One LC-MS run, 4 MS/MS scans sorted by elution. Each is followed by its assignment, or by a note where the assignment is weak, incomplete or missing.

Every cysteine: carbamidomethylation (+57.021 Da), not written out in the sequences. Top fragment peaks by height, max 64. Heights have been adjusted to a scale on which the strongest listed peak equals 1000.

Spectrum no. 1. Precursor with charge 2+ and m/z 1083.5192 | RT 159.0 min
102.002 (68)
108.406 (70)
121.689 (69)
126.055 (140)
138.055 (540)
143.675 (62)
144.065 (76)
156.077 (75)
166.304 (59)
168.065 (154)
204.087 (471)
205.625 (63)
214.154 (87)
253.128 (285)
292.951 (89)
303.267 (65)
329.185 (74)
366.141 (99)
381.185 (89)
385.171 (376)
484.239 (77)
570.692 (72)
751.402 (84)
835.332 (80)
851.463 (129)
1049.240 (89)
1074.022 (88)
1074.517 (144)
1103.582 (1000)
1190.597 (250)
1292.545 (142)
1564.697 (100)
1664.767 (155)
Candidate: DSLSVSSNDASPPASVASLQPH (prob. 90%)
PTMs: none | Molecular formula: C90H144N26O36
Peak identities: 156.08 -> y1 | 253.13 -> y2 | 381.19 -> y3 | 385.17 -> b4-H2O | 484.24 -> b5-H2O | 751.40 -> y7 | 1074.52 -> prec-H2O(2+) | 1103.58 -> y11 | 1190.60 -> y12 | 1664.77 -> y17

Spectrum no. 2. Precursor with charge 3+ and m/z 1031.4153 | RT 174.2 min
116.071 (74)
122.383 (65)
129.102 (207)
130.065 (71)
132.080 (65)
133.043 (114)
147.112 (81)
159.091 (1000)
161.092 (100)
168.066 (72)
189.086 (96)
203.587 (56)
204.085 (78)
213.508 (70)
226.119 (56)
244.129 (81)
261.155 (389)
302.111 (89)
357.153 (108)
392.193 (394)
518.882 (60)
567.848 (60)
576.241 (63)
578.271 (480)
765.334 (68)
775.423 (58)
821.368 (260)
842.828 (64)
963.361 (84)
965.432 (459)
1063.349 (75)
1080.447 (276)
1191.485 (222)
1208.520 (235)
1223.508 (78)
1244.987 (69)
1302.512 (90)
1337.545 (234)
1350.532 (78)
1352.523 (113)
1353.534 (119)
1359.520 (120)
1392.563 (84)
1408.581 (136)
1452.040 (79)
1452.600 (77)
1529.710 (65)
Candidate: STWDNDNDKFEGNCAEQDGSGWWMNK selected as M+1 (prob. 65%) / STWDNDNDKFEGN(deam)CAEQDGSGWWMNK (prob. 15%) / STWDNDN(deam)DKFEGNCAEQDGSGWWMNK (prob. 10%)
Peak identities, assuming the first: 129.10 -> y1-H2O | 133.04 -> immonium C(cam) | 147.11 -> y1 | 159.09 -> immonium W | 161.09 -> a2 | 189.09 -> b2 | 244.13 -> y2-NH3 | 261.16 -> y2 | 302.11 -> int(WD) | 357.15 -> b3-H2O | 392.19 -> y3 | 578.27 -> y4 | 821.37 -> y6 | 965.43 -> y8 | 1080.45 -> y9 | 1191.49 -> y10-NH3 | 1208.52 -> y10 | 1223.51 -> b10 | 1337.55 -> y11 | 1350.53 -> b23(2+) | 1352.52 -> b11 | 1353.53 -> b11+i | 1408.58 -> y12 | 1452.04 -> y24(2+)

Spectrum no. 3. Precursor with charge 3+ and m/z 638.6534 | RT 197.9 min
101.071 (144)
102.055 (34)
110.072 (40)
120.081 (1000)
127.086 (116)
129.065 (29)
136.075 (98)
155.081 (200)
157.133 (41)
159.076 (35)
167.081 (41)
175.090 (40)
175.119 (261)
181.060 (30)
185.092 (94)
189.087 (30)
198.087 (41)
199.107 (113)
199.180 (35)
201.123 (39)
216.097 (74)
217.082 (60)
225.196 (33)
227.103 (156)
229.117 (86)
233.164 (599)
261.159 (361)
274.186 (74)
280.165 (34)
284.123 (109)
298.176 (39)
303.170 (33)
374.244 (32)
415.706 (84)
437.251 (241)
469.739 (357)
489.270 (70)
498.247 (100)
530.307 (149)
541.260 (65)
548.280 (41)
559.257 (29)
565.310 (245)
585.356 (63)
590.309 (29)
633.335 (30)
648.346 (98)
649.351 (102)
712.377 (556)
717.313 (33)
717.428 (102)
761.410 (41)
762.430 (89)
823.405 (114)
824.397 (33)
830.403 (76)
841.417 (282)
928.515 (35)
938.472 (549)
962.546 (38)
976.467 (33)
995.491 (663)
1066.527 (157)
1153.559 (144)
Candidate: FLIDGSQSAGPEFQYVR (prob. 99%)
PTMs: none | Molecular formula: C87H128N22O27
Peak identities: 101.07 -> immonium Q | 102.06 -> immonium E | 120.08 -> immonium F | 127.09 -> int(GP-CO) | 129.07 -> int(AG) | 136.08 -> immonium Y | 155.08 -> int(GP) | 159.08 -> int(SA) | 175.12 -> y1 | 198.09 -> int(SQ-H2O) | 199.11 -> int(PE-CO) | 201.12 -> int(ID-CO) | 216.10 -> int(SQ) | 227.10 -> int(PE) | 229.12 -> int(ID) | 233.16 -> a2 | 261.16 -> b2 | 274.19 -> y2 | 284.12 -> int(GPE) | 374.24 -> b3 | 437.25 -> y3 | 469.74 -> y7(2+) | 489.27 -> b4 | 498.25 -> y8(2+) | 548.28 -> y4-NH3 | 565.31 -> y4 | 712.38 -> y5 | 823.41 -> y6-H2O | 824.40 -> y6-NH3 | 830.40 -> b8-H2O | 841.42 -> y6 | 938.47 -> y7 | 976.47 -> b10 | 995.49 -> y8 | 1066.53 -> y9 | 1153.56 -> y10

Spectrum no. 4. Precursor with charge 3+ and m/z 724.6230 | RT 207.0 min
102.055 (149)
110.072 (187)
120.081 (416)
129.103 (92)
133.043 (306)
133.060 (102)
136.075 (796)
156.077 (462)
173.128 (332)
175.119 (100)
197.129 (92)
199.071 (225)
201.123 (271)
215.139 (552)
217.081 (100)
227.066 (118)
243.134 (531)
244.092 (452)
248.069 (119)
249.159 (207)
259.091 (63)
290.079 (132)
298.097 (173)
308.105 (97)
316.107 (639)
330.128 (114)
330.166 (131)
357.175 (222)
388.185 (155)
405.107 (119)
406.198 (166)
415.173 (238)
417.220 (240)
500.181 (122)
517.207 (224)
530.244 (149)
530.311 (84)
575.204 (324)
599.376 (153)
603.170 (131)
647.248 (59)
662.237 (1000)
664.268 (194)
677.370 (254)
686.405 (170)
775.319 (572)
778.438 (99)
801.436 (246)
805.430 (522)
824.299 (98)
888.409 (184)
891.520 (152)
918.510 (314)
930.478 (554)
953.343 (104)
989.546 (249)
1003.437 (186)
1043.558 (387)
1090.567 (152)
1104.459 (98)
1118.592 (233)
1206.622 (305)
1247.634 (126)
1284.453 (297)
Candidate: QDLCFCEDTDLLSCVCH (prob. 99%)
PTMs: only the fixed ones | Molecular formula: C87H134N24O33S4
Peak identities: 102.06 -> immonium E | 110.07 -> immonium H | 120.08 -> immonium F | 133.04 -> immonium C(cam) | 156.08 -> y1 | 227.07 -> b2-NH3 | 244.09 -> b2 | 298.10 -> y2-H2O | 316.11 -> y2 | 330.17 -> int(TDL) | 357.18 -> b3 | 405.11 -> int(CED) | 415.17 -> y3 | 500.18 -> b4-NH3 | 517.21 -> b4 | 575.20 -> y4 | 647.25 -> b5-NH3 | 662.24 -> y5 | 664.27 -> b5 | 775.32 -> y6 | 824.30 -> b6 | 888.41 -> y7 | 953.34 -> b7 | 1003.44 -> y8 | 1284.45 -> b10

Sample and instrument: The sample originates from Homo sapiens. Experimental condition: fraction: 02. How were the ions fragmented? By HCD.